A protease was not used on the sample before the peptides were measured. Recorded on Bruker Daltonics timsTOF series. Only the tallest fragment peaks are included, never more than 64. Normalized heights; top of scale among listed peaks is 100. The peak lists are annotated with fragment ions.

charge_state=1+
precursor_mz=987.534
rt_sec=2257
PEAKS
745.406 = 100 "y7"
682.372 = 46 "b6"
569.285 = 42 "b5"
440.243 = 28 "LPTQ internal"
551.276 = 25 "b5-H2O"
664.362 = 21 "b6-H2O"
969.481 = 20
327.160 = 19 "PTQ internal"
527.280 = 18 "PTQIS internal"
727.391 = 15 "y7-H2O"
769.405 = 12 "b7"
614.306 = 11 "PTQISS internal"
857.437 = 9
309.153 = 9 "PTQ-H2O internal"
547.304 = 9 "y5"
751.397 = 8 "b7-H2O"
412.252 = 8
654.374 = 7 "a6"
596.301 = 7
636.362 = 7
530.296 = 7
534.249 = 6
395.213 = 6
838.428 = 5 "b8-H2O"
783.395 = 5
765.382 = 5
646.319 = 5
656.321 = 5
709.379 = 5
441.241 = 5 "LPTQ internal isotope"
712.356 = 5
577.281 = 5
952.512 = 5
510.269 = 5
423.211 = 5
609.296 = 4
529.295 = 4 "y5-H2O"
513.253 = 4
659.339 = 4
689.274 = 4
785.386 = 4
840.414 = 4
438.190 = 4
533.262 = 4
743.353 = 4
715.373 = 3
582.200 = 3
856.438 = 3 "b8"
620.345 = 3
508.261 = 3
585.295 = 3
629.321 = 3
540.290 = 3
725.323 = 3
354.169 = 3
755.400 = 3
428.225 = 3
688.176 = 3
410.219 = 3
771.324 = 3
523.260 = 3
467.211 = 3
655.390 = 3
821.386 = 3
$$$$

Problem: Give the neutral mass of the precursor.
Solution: Computed: 986.527 Da. Method: (m/z − 1.00728) × 1.

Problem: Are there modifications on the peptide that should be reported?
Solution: None.

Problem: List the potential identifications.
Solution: ELPTQISSL
Est. probability: 0.99
Runners-up: none found

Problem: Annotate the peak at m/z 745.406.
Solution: That's y7 at m/z 745.406, in other words the last 7 residues (PTQISSL), charge 1+.

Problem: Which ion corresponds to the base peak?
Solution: m/z 745.406: y7, the last 7 residues (PTQISSL), charge 1+.

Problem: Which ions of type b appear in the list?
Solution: b5, b6, b7 and b8.